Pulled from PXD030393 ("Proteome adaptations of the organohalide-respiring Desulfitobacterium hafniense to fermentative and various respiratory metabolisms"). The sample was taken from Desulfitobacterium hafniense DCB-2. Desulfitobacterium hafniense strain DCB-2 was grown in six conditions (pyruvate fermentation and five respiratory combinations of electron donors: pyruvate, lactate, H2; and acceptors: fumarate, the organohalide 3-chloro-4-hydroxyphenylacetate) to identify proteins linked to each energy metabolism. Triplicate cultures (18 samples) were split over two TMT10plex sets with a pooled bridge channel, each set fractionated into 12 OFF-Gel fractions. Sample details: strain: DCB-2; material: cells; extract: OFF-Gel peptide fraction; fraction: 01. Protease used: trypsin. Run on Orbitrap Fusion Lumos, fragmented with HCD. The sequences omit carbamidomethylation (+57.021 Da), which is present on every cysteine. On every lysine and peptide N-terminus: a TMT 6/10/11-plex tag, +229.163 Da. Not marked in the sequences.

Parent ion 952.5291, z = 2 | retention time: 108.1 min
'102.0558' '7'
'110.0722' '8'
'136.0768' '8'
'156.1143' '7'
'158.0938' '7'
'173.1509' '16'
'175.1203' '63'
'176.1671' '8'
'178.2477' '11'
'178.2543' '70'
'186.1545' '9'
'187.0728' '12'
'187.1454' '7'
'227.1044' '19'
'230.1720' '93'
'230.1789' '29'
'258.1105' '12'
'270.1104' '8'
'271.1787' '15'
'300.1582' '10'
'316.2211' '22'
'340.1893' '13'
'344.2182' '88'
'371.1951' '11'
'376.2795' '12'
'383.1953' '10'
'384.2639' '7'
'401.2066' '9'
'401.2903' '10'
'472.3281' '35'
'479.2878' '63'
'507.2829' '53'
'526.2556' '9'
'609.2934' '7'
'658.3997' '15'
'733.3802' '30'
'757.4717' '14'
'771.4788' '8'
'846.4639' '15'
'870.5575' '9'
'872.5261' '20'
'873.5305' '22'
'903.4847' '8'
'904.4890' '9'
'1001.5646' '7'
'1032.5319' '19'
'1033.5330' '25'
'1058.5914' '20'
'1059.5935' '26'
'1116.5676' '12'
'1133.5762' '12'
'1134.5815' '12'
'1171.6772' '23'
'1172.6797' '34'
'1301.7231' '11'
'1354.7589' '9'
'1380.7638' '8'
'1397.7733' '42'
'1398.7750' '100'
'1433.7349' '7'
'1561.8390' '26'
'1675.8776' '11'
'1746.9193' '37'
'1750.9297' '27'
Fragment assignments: 175.1203 is y1 +R, 401.2903 is y3 +LI, 472.3281 is y4 +A, 658.3997 is y6 +GE, 771.4788 is y7 +L, 872.5261 is y8 +T, 1001.5646 is y9 +E, 1058.5914 is y10 +G, 1171.6772 is y11 +L, 1397.7733 is y13 +PE, 344.2182 is b1 +N, 507.2829 is b2 +Y, 733.3802 is b4 +PE, 846.4639 is b5 +L, 903.4847 is b6 +G, 1032.5319 is b7 +E, 1133.5762 is b8 +T, 158.0938 is y1-NH3, 271.1787 is y2-NH3, 384.2639 is y3-NH3, 316.2211 is a1, 479.2878 is a2, 187.0728 is internal GE, 227.1044 is internal PE, 258.1105 is internal GEA, 300.1582 is internal ELG, 340.1893 is internal PEL, 371.1951 is internal LGEA, 401.2066 is internal LGET, 526.2556 is internal PELGE, 102.0558 is E immonium, 136.0768 is Y immonium, 230.1720 is cleaved tag, 873.5305 is y8 isotope, 1059.5935 is y10 isotope, 1134.5815 is b8 isotope
Candidate: NYPELGETLGEALIR - high, 99%
Mods: only the fixed ones
Share of listed intensity explained: 61%
Bonds covered: 11 of 14
Source protein: Phosphoribosylformylglycinamidine cyclo-ligase (purM, B8FP03)
Measured neutral mass: 1903.044 Da
Order not shown by the fragments: P3-E4, G10-E11